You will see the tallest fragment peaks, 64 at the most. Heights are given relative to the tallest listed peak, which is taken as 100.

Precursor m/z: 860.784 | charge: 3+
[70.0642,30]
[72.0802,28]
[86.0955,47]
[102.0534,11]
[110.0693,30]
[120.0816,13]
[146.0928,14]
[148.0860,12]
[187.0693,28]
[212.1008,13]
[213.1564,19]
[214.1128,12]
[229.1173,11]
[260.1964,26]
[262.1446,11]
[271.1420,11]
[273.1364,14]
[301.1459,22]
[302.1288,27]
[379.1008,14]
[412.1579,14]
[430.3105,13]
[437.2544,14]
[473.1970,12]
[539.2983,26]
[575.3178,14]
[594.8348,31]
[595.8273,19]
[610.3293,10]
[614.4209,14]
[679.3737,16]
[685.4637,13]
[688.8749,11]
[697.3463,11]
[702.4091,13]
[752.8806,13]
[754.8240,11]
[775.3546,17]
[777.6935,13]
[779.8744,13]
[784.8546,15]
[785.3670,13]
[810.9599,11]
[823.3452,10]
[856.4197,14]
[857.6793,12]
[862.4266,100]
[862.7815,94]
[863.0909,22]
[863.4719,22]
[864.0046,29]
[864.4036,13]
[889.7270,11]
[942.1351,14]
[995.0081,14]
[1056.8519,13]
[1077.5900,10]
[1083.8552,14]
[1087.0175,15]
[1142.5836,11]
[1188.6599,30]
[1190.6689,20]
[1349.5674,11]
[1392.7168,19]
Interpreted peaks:
  260.1964 y2
  430.3105 y4
  614.4209 y6
  685.4637 y7
  1188.6599 y11
  594.8348 y11^2+
  213.1564 b2
  437.2544 b4
  679.3737 b6
  1077.5900 b10
  539.2983 b10^2+
  1392.7168 b13
  70.0642 immonium P
  72.0802 immonium V
  86.0955 immonium L/I
  102.0534 immonium E
  110.0693 immonium H
Potential peptides:
1. VLHSELVGEIADEPNYEAALAVLK (prob. 90%)
Modified residues: none
Chemical formula: C116H186N28O38
Intensity explained: 31%
Bond coverage: 9 of 23
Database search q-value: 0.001
Source protein: Thiol peroxidase (tpx, Q88GY0)
Position in protein: 143-166
Precursor neutral mass: 2579.330 Da
Residues the ladder does not order: V1-L2, H3-S4, E5-L6, V7-I10, A11-E13, P14-E17, A19-L20, A21-V22, L23-K24

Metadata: Sample species: Pseudomonas putida KT2440. Conditions of this sample: strain: KT2440; material: cell pellet; time: 10 hours. enzyme=trypsin. Data were collected on 6550 iFunnel Q-TOF LC/MS.